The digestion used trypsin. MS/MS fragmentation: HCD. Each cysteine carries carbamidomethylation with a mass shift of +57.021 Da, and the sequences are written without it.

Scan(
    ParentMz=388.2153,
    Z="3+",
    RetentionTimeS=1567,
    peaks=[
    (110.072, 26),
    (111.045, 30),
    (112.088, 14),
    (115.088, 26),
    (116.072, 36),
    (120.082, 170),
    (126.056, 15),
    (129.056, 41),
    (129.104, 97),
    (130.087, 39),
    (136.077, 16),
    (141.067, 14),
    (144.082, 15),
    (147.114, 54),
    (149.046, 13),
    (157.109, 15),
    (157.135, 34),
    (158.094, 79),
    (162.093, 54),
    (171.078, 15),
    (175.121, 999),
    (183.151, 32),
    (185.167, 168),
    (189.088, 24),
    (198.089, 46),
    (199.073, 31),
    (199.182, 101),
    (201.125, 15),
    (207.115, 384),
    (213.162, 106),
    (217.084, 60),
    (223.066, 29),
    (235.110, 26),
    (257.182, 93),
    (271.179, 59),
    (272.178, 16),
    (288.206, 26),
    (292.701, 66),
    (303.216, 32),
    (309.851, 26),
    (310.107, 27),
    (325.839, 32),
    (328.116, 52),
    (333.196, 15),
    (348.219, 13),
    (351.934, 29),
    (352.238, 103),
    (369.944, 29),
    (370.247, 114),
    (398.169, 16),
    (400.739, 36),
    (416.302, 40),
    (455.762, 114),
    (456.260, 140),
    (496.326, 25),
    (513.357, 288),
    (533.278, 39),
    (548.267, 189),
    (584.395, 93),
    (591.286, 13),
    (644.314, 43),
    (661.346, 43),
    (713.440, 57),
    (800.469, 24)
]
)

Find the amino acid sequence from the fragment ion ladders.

Converting the precursor at m/z 388.2153 (3+) to neutral mass gives 1161.624 Da.

Take water plus a proton (19.018) as the start and read the y series from the C-terminus:
y1 175.121: +156.103 = R
y2 303.216: +128.095 = K
y3 416.302: +113.086 = L/I
y4 513.357: +97.055 = P
y5 584.395: +71.038 = A
y6 713.440: +129.045 = E
y7 800.469: +87.029 = S
Last y ion to MH+: 362.16 = a gap of unknown composition

Putting the steps together: [362.16 Da]SEAPLKR. This is not a full sequence. Each L may be isoleucine.

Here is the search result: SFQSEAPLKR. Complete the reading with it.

The gap of 362.16 is SFQ, calculated 362.159.
Total: 1161.614 Da calculated, 1161.624 Da from the precursor.

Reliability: confident
Peak identities: 175.12 y_1, 303.22 y_2, 416.30 y_3, 513.36 y_4, 257.18 y_4++, 584.40 y_5, 292.70 y_5++, 713.44 y_6, 800.47 y_7, 400.74 y_7++, 235.11 b_2, 157.11 y_1-H2O, 158.09 y_1-NH3, 496.33 y_4-NH3, 348.22 y_6-H2O++, 455.76 y_8-H2O++, 456.26 y_8-NH3++, 207.12 a_2, 189.09 int. SE-CO, 199.07 int. SE-H2O, 217.08 int. SE, 112.09 immonium R-NH3, 120.08 immonium F